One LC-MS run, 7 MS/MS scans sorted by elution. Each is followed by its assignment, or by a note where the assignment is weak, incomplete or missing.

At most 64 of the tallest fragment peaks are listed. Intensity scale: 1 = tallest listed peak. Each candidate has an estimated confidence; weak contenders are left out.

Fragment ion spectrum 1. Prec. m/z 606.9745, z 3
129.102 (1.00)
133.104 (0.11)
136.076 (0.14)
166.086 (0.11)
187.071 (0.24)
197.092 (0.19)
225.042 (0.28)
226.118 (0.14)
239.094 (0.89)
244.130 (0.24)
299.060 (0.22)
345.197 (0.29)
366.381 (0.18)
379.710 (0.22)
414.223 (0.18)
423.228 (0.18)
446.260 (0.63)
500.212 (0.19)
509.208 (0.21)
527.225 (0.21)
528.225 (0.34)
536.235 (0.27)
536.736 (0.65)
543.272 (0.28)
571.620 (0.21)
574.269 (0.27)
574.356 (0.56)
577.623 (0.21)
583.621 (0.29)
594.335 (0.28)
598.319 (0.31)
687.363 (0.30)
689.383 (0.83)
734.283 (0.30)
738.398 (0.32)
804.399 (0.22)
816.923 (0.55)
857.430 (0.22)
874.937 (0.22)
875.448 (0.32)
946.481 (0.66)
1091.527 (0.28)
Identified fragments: 446.26 is y4; 574.36 is y5; 689.38 is y6; 345.20 is y6^2+; 804.40 is y7; 875.45 is y8; 946.48 is y9; 594.34 is y11^2+; 687.36 is y13^2+; 816.92 is y16^2+; 187.07 is b2; 129.10 is y1-H2O; 244.13 is y2-H2O; 857.43 is y8-H2O
Candidate sequences:
1. AN(+0.98)GTTADKIAADN(+0.98)KLADK 0.98

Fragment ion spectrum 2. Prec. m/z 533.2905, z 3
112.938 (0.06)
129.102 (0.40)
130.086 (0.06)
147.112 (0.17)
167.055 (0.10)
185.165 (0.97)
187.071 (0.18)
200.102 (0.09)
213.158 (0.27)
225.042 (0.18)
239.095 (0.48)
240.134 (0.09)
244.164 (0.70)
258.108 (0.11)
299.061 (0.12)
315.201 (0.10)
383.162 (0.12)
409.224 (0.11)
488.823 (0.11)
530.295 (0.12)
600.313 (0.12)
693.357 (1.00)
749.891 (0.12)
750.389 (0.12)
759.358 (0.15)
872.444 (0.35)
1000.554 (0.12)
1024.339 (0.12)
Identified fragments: 147.11 is y1; 244.16 is y2; 315.20 is y3; 530.30 is y5; 759.36 is y7; 872.44 is y8; 600.31 is y11^2+; 693.36 is y13^2+; 749.89 is y14^2+; 213.16 is b2; 129.10 is y1-H2O; 130.09 is y1-NH3; 185.17 is a2; 187.07 is internal GE; 200.10 is internal AQ; 258.11 is internal GEA; 750.39 is y14^2+ isotope
Candidate sequences:
1. VLGEAQKLNDSQAPK 0.99

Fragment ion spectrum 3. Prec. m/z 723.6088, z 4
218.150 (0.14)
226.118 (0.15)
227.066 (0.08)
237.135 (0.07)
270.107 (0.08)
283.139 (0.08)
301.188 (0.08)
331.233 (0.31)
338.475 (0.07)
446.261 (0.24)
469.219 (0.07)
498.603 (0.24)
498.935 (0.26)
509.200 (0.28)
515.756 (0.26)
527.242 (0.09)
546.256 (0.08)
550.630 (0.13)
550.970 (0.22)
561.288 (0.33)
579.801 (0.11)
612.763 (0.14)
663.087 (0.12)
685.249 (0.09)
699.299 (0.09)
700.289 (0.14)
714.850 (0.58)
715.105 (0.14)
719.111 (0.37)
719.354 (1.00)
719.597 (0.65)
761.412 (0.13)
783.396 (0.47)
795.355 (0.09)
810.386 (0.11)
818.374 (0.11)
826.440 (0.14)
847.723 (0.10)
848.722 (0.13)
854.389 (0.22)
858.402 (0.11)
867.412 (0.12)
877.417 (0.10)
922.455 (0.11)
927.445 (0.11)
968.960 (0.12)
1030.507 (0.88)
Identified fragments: 218.15 is y2; 331.23 is y3; 446.26 is y4; 561.29 is y5; 1030.51 is y10; 515.76 is y10^2+; 579.80 is y11^2+; 498.60 is y14^3+; 550.63 is y16^3+; 227.07 is b2-H2O; 469.22 is b9-H2O^2+; 612.76 is b12-NH3^2+; 858.40 is b17-NH3^2+; 922.46 is b18-NH3^2+; 719.11 is precursor-NH3^4+; 270.11 is internal PGD; 527.24 is internal PGKED; 498.94 is y14^3+ isotope
Candidate sequences:
1. EDGNKPGKEDGNGVHVVKPGDTVN(+0.98)DIAK as its M+1 isotope 0.35
2. EDGNKPGKEDGN(+0.98)GVHVVKPGDTVN(+0.98)DIAK 0.35
3. EDGN(+0.98)KPGKEDGNGVHVVKPGDTVN(+0.98)DIAK 0.15
4. something unlisted 0.15

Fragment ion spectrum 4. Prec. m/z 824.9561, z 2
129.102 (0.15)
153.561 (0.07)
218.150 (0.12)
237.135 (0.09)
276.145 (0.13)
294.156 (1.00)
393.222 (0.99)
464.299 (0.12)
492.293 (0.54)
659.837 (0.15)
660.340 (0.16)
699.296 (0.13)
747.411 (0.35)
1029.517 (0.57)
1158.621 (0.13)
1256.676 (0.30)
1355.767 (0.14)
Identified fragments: 218.15 is y2; 1029.52 is y10; 1256.68 is y12; 1355.77 is y13; 294.16 is b3; 393.22 is b4; 492.29 is b5; 659.84 is b13^2+; 276.15 is b3-H2O; 129.10 is a2; 464.30 is a5; 237.14 is internal VH; 660.34 is b13^2+ isotope
Candidate sequences:
1. GVHVVKPGDTVNDIAK 0.90

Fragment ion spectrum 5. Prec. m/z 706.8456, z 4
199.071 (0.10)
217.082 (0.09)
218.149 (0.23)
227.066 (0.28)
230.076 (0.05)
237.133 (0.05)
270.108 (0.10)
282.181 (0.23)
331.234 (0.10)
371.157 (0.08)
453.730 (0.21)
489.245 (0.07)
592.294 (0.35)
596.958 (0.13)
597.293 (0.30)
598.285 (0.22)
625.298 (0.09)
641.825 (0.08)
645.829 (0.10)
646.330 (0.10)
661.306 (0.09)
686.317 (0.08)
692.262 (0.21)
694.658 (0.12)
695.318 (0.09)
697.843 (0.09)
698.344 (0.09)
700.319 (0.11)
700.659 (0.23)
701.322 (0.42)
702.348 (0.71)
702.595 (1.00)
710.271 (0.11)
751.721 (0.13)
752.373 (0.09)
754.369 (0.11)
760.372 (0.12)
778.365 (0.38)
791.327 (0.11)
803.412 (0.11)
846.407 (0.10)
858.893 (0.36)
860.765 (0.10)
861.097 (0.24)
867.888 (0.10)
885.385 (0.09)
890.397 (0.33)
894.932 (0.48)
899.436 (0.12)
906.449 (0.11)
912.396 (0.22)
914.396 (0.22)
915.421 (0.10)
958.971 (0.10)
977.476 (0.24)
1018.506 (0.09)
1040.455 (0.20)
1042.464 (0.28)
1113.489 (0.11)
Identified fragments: 592.29 is y6; 778.37 is y8; 906.45 is y9; 453.73 is y9^2+; 977.48 is y10; 489.25 is y10^2+; 760.37 is y15^2+; 846.41 is y17^2+; 894.93 is y18^2+; 596.96 is y18^3+; 958.97 is y19^2+; 803.41 is y24^3+; 860.77 is y26^3+; 645.83 is y26^4+; 710.27 is b7; 867.89 is b17^2+; 227.07 is b2-H2O; 692.26 is b7-H2O; 791.33 is b8-H2O; 890.40 is b9-H2O; 1018.51 is b10-H2O; 695.32 is b14-NH3^2+; 858.89 is b17-H2O^2+; 915.42 is b18-H2O^2+; 217.08 is a2; 702.35 is precursor-H2O^4+; 702.60 is precursor-NH3^4+; 230.08 is internal ND; 237.13 is internal VH; 270.11 is internal PGD; 371.16 is internal PGDT; 861.10 is y26^3+ isotope
Candidate sequences:
1. EDGN(+0.98)GVHVVKPGDTVNDIAKAN(+0.98)GTTADK 0.80
2. something unlisted 0.20

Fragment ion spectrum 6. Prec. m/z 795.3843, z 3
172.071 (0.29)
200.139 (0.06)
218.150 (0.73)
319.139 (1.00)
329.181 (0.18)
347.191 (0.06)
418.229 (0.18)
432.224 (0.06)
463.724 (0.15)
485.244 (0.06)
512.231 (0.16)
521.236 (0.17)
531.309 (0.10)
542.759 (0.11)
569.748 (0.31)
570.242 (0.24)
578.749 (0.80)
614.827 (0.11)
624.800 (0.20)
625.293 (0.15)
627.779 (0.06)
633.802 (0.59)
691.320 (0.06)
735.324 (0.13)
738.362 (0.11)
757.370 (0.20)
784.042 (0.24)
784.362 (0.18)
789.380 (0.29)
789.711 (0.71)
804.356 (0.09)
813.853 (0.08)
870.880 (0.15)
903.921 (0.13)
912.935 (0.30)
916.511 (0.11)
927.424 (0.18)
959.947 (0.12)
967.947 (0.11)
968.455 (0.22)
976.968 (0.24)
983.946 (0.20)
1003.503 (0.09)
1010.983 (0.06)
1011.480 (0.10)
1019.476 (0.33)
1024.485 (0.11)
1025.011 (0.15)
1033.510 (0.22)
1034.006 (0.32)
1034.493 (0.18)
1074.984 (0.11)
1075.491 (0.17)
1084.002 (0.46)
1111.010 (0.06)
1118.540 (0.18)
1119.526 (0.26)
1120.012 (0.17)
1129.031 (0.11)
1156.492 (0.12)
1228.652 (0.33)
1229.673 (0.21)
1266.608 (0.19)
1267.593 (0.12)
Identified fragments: 218.15 is y2; 347.19 is y3; 418.23 is y4; 531.31 is y5; 916.51 is y9; 1228.65 is y12; 614.83 is y12^2+; 691.32 is y13^2+; 912.94 is y17^2+; 976.97 is y18^2+; 1033.51 is y19^2+; 738.36 is y20^3+; 757.37 is y21^3+; 172.07 is b2; 319.14 is b3; 432.22 is b4; 1003.50 is b9; 1156.49 is b10; 578.75 is b10^2+; 813.85 is b15^2+; 870.88 is b16^2+; 927.42 is b17^2+; 983.95 is b18^2+; 1019.48 is b19^2+; 1084.00 is b20^2+; 1119.53 is b21^2+; 200.14 is y2-H2O; 329.18 is y3-H2O; 804.36 is y15-NH3^2+; 903.92 is y17-H2O^2+; 967.95 is y18-H2O^2+; 968.46 is y18-NH3^2+; 1024.49 is y19-H2O^2+; 1025.01 is y19-NH3^2+; 569.75 is b10-H2O^2+; 570.24 is b10-NH3^2+; 1010.98 is b19-NH3^2+; 1074.98 is b20-H2O^2+; 1075.49 is b20-NH3^2+; 1111.01 is b21-NH3^2+; 789.38 is precursor-H2O^3+; 789.71 is precursor-NH3^3+; 1011.48 is b19-NH3^2+ isotope; 1034.01 is y19^2+ isotope
Candidate sequences:
1. NGFIQSLKDDPSQSANLLAEAK, carrying a calcium ion in place of two protons (+37.947 Da) at an undetermined site 0.90

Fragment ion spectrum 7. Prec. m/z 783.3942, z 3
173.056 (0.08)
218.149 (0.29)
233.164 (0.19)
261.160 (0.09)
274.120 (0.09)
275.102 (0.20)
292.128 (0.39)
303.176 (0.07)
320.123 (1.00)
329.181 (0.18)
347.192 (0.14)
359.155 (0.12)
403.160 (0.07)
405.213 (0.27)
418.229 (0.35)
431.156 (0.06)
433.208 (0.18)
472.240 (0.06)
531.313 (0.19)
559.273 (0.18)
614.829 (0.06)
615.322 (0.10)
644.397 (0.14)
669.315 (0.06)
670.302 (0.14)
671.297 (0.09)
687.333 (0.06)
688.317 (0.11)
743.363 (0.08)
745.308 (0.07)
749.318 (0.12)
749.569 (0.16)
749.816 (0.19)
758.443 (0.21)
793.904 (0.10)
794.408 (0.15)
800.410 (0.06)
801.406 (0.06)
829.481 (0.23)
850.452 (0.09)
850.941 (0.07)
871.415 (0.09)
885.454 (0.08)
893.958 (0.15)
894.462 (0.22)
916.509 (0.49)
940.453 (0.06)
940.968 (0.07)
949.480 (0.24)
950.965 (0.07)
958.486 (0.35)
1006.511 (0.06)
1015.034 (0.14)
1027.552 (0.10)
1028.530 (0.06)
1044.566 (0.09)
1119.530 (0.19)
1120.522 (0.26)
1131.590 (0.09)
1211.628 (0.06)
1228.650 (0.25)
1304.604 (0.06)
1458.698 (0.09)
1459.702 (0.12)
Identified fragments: 218.15 is y2; 347.19 is y3; 418.23 is y4; 531.31 is y5; 644.40 is y6; 758.44 is y7; 829.48 is y8; 916.51 is y9; 1044.57 is y10; 1131.59 is y11; 1228.65 is y12; 614.83 is y12^2+; 1458.70 is y14; 793.90 is y15^2+; 850.45 is y16^2+; 893.96 is y17^2+; 958.49 is y18^2+; 1015.03 is y19^2+; 173.06 is b2; 320.12 is b3; 433.21 is b4; 1120.52 is b10; 1304.60 is b12; 329.18 is y3-H2O; 1211.63 is y12-NH3; 885.45 is y17-NH3^2+; 949.48 is y18-H2O^2+; 1006.51 is y19-NH3^2+; 292.13 is a3; 405.21 is a4; 233.16 is internal FI-CO; 261.16 is internal FI; 359.16 is internal KDD; 472.24 is internal LKDD; 794.41 is y15^2+ isotope; 894.46 is y17^2+ isotope; 1459.70 is y14 isotope
Candidate sequences:
1. N(+0.98)GFIQ(+0.98)SLKDDPSQSANLLAEAK 0.80
2. N(+0.98)GFIQSLKDDPSQSANLLAEAK as its M+1 isotope 0.15
A deamidated peptide is hard to tell from a heavier isotope of the unmodified one.

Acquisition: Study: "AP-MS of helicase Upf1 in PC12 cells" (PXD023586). Biological source: Rattus norvegicus. The sample: strain: PC12; material: cells; treatment: none (naive); extract: immunoprecipitate, on-bead tryptic digest; mixed pair: Upf1 IP (heavy 18O) and IgG control IP (light 16O). Digestion protease: trypsin. The peptide ions were fragmented by HCD; the mass spectrometer was Q Exactive.